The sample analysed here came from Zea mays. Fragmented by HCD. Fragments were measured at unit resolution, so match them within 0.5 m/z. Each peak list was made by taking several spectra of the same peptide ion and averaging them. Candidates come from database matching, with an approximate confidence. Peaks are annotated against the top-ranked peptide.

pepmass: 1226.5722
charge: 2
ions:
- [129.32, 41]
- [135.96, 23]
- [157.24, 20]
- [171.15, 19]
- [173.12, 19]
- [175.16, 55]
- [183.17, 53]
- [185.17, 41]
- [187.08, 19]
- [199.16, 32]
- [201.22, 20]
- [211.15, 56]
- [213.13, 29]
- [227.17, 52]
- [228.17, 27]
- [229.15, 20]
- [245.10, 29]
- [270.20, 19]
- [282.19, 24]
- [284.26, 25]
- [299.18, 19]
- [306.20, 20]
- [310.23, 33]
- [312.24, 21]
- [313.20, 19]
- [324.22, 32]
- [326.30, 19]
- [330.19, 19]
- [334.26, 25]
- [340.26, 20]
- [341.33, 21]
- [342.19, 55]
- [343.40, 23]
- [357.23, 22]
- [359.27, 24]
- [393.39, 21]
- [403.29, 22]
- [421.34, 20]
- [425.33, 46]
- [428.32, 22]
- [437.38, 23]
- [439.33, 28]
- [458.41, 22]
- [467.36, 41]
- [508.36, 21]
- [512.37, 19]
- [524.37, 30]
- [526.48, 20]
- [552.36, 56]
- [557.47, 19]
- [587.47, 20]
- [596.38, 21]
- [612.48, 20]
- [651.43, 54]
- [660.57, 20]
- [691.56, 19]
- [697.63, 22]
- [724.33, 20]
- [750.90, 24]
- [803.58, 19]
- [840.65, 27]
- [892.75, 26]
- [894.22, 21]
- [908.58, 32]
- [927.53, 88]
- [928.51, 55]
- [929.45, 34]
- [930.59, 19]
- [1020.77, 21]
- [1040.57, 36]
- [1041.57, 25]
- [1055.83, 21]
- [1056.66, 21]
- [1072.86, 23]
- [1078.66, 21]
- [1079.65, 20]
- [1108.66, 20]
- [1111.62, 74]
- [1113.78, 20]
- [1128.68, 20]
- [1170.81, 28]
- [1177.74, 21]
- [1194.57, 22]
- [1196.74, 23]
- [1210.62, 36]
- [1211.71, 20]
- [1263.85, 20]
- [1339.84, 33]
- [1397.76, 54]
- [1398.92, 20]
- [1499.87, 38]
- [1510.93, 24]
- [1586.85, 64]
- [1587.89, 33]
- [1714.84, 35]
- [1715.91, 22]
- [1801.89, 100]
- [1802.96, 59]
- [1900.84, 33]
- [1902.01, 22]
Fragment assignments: 175.16: y1 +R; 467.36: y3 +YE; 596.38: y4 +E; 927.53: y7 +SML; 1040.57: y8 +L; 1111.62: y9 +A; 1210.62: y10 +V; 1339.84: y11 +E; 1499.87: y12 +C[+57.0215]; 1586.85: y13 +S; 1714.84: y14 +Q; 1801.89: y15 +S; 1900.84: y16 +V; 213.13: b2 +DP; 342.19: b3 +E; 439.33: b4 +P; 552.36: b5 +I; 651.43: b6 +V; 157.24: y1-18; 324.22: b3-18; 421.34: b4-18; 185.17: a2; 524.37: a5; 928.51: y7 isotope; 1041.57: y8 isotope; 1211.71: y10 isotope; 1587.89: y13 isotope; 1715.91: y14 isotope; 1802.96: y15 isotope; 1902.01: y16 isotope
Ranking:
- DPEPIVSQSC[+57.0215]EVALSMLEYER 99%
Molecular formula: C104H166N26O38S2 | Residues whose order the peaks leave open: D1-P2, S15-L17, Y19-E20